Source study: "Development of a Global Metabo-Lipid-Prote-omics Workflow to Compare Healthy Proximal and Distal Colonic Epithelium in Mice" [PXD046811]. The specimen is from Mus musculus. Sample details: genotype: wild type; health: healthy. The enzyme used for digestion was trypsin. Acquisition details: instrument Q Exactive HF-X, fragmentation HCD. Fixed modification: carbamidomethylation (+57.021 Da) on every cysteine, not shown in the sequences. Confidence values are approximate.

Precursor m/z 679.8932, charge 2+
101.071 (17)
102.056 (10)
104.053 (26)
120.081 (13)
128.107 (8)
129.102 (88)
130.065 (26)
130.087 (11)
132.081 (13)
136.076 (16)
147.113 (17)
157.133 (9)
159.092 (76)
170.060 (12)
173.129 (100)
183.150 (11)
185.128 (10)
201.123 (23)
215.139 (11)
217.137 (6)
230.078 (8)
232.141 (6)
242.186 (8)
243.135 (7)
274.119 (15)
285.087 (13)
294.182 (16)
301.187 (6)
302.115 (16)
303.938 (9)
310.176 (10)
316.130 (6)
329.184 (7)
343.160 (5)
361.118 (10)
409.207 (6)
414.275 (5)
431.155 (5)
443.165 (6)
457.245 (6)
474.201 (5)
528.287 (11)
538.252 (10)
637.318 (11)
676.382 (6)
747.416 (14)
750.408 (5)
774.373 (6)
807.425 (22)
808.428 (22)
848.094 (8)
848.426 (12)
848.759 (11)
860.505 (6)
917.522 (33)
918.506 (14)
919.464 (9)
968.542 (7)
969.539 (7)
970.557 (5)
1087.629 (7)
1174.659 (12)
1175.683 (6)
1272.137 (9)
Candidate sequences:
- IASGLGLAW(diox)IIGR, 0.70
- another sequence or form, 0.30
Precursor neutral mass: 1357.772 Da
Matched peaks: 159.092 Imm-W, 917.522 y8, 747.416 y6, 1174.659 y11, 185.128 b2, 157.133 a2, 329.184 b4, 1087.629 y10, 676.382 y5, 301.187 a4, 232.141 y2, 860.505 y7